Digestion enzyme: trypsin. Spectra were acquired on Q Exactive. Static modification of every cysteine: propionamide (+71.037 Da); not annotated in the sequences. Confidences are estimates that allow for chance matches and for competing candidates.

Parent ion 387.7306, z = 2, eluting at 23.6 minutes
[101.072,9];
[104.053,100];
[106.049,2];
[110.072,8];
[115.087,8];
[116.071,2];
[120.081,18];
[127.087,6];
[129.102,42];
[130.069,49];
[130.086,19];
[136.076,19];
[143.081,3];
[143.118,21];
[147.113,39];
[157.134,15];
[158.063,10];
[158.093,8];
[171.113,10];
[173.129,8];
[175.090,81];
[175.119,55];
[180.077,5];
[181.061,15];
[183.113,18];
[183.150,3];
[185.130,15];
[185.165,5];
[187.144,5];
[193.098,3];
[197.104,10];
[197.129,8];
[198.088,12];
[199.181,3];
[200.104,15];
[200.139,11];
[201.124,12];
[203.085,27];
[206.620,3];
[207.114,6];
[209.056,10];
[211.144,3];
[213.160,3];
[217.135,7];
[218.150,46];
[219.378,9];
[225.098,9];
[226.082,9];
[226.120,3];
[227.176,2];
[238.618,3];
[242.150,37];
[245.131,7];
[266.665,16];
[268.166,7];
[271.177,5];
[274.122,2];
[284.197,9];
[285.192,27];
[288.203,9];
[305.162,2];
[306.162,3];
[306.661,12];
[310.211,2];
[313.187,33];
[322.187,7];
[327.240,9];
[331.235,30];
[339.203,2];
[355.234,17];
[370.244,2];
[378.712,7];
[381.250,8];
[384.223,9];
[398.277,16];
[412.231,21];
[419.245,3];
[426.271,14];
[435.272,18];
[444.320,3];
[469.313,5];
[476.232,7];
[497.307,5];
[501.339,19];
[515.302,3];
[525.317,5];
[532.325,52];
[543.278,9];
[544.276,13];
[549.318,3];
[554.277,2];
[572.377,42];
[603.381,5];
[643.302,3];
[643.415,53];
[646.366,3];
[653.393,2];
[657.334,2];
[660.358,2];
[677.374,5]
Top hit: MAAGLLAK
Chance of being right: 99%
Modifications: none
Elemental formula: C34H63N9O9S
Calculated monoisotopic mass: 773.4469 Da
Precursor mass error: -0.4 ppm
Intensity explained: 46%
Bonds covered: 7 of 7
Measured neutral mass: 773.447 Da
Peptide ends: one end was not made by the enzyme
Residues the ladder does not order: none
Marked peaks: 104.053 [imm M], 129.102 [y1-H2O], 130.086 [y1-NH3], 147.113 [y1], 175.090 [a2], 200.104 [int. AAG], 200.139 [y2-H2O], 201.124 [y2-NH3], 203.085 [b2], 218.150 [y2], 242.150 [int. AGL], 274.122 [b3], 284.197 [int. GLL], 313.187 [int. AAGL], 331.235 [y3], 355.234 [int. AGLL], 444.320 [y4], 501.339 [y5], 572.377 [y6], 643.415 [y7]